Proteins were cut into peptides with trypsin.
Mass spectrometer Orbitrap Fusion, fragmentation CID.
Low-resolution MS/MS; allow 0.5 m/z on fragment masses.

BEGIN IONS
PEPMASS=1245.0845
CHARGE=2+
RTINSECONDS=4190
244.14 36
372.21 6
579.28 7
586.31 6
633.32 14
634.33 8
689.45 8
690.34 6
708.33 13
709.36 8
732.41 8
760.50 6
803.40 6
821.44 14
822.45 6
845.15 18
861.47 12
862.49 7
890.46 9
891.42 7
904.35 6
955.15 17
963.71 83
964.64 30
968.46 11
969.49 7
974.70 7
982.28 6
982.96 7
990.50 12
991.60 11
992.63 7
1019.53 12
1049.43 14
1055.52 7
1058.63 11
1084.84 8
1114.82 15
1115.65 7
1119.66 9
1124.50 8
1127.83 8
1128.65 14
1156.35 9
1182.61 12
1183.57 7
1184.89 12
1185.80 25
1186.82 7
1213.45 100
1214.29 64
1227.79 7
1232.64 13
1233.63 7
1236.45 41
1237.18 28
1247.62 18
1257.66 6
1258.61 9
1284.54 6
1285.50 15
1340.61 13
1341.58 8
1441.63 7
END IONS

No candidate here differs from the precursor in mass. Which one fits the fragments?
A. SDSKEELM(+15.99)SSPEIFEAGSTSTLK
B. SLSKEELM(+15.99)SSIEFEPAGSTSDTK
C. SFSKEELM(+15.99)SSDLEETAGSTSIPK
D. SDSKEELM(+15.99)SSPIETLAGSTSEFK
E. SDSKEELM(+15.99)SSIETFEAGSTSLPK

C, that is, SFSKEELM(+15.99)SSDLEETAGSTSIPK.

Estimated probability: 99%
Peak annotations: 244.14 is y2 +PK, 689.45 is y7, 760.50 is y8 +A, 861.47 is y9 +T, 990.50 is y10 +E, 1119.66 is y11 +E, 1232.64 is y12 +L, 579.28 is b5, 708.33 is b6 +E, 821.44 is b7 +L, 968.46 is b8 +M(+15.99), 1055.52 is b9 +S, 1257.66 is b11 +SD, 803.40 is b7-H2O, 1124.50 is b10-H2O, 1236.45 is prec-H2O++, 709.36 is b6 isotope, 822.45 is b7 isotope, 862.49 is y9 isotope, 969.49 is b8 isotope, 1233.63 is y12 isotope